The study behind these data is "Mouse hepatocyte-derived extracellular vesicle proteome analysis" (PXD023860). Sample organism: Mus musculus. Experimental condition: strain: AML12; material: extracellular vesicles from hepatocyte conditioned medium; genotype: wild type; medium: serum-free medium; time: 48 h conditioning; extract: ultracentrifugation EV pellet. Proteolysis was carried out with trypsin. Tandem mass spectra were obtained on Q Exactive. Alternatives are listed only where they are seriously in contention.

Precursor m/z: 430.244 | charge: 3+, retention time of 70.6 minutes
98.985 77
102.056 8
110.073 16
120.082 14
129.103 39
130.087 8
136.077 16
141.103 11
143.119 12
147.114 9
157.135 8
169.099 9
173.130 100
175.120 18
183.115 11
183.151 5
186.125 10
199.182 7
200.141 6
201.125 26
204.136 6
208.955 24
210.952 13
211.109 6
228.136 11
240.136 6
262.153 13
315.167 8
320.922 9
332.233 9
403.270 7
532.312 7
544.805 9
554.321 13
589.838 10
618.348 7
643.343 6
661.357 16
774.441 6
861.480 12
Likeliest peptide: SLLNSLEEAK[Carbamidomethyl]K [fair, 75%]
Neutral mass: 1287.710 Da
Peaks accounted for:
a2+	173.130
y1-H2O+	129.103
b2+	201.125
y5+	661.357
y7+	861.480
b2-H2O+	183.115
y1+	147.114
y2+	332.233
y9++	544.805
imm(E)	102.056
y1-NH3+	130.087
int LNS	315.167
y4+	532.312
y3+	403.270
y6+	774.441
y5-H2O+	643.343